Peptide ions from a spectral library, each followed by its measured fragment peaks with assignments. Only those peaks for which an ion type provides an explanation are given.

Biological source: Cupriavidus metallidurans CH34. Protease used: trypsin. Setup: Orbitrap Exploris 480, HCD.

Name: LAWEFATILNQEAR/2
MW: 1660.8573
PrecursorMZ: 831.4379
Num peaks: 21
157.134 20 a2
159.091 100 imm. W
175.119 32 y1
185.129 21 b2
215.139 8 internal TI
227.176 7 internal IL
228.133 8 internal LN
246.156 18 y2
288.135 12 internal WE-CO
316.129 23 internal WE
371.206 12 b3
500.250 12 b4
617.294 21 y5
730.380 43 y6
801.384 8 b7-H2O
843.475 28 y7
944.512 60 y8
1015.551 60 y9
1162.614 57 y10
1273.646 7 y11-H2O
1291.658 30 y11
ID confidence: 0.99

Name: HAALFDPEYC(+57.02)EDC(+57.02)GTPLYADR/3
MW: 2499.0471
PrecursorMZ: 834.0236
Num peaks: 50
175.119 45 y1
181.096 6 y3(2+)
181.110 6 a2
183.149 16 internal PL-CO
199.107 7 internal TP
209.103 36 b2
211.144 14 internal PL
227.102 18 internal PE
262.088 4 internal C(+57.02)E-CO
262.130 14 b3-H2O
273.119 4 y2-NH3
276.065 5 internal DC(+57.02)
280.140 23 b3
290.081 12 internal C(+57.02)E
290.145 12 y2
319.106 4 internal C(+57.02)GT
324.103 6 internal YC(+57.02)
342.129 4 internal DPE
361.183 27 y3
365.230 5 a4
367.695 12 y6(2+)
374.209 5 internal PLY
376.691 4 b7(2+)
387.096 4 internal C(+57.02)ED-H2O
390.167 5 internal PEY
393.224 23 b4
405.107 14 internal C(+57.02)ED
524.246 33 y4
540.294 15 b5
568.172 5 internal YC(+57.02)ED
655.319 78 b6
717.358 7 y6-NH3
734.383 100 y6
874.438 6 y8-H2O
875.427 7 y8-NH3
881.416 45 b8
892.452 38 y8
1034.473 6 y9-H2O
1044.479 20 b9
1052.478 23 y9
1149.504 5 y10-H2O
1167.510 23 y10
1204.503 7 b10
1278.545 9 y11-H2O
1296.544 17 y11
1333.544 4 b11
1438.571 5 y12-H2O
1448.581 5 b12
1449.590 5 b12+i
1456.584 12 y12
ID confidence: 0.99

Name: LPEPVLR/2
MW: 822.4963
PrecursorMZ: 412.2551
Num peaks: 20
102.055 3 imm. E
158.091 2 y1-NH3
169.135 2 internal PV-CO
175.119 13 y1
183.149 9 a2
197.128 4 internal PV
199.108 31 internal PE-CO
211.144 6 b2
227.102 35 internal PE
242.665 13 y4(2+)
271.176 2 y2-NH3
288.202 4 y2
346.708 2 y6-H2O(2+)
355.713 15 y6(2+)
387.272 4 y3
467.295 4 y4-NH3
484.324 100 y4
595.358 3 y5-H2O
613.367 22 y5
710.420 23 y6
ID confidence: 0.99